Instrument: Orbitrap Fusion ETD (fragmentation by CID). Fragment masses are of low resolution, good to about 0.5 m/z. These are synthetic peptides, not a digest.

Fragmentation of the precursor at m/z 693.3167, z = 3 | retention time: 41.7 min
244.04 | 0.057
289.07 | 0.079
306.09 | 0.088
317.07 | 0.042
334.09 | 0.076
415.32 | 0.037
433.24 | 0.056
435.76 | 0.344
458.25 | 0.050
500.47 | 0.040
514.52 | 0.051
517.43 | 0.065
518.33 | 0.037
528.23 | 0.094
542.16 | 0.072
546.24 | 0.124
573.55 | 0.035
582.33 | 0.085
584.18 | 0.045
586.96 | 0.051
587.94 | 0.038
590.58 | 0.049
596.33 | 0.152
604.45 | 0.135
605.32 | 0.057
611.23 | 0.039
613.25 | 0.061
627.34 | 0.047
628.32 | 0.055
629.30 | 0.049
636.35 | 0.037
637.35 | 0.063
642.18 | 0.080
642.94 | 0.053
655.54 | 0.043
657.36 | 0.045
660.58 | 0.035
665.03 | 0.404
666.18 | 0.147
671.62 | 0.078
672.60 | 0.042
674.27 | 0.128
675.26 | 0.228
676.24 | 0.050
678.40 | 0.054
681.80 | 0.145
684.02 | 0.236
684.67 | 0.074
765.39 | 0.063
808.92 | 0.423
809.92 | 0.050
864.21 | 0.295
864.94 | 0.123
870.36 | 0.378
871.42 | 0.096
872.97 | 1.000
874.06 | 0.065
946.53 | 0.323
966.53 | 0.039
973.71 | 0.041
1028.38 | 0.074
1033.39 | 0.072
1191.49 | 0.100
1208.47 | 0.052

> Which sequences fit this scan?
WFQSM[+15.9949]VHIYPC[+57.0215]AFYGR (confidence 0.99)

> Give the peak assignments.
- 542.16: y4
- 613.25: y5
- 870.36: y7
- 435.76: y7^2
- 1033.39: y8
- 517.43: y8^2
- 642.18: y10^2
- 765.39: y12^2
- 808.92: y13^2
- 872.97: y14^2
- 582.33: y14^3
- 946.53: y15^2
- 334.09: b2
- 1208.47: b9
- 1191.49: b9-NH3
- 306.09: a2
- 864.21: y14-H2O^2 or y14-NH3^2
- 871.42: y7+i

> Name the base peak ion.
mz=872.97; ion=y14^2; description=the last 14 residues (QSMVHIYPCAFYGR), charge 2+

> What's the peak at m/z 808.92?
You are looking at y13^2 at m/z 808.92, which corresponds to the last 13 residues (SMVHIYPCAFYGR), charge 2+.

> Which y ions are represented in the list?
y4, y5, y7, y8, y10, y12, y13, y14 and y15.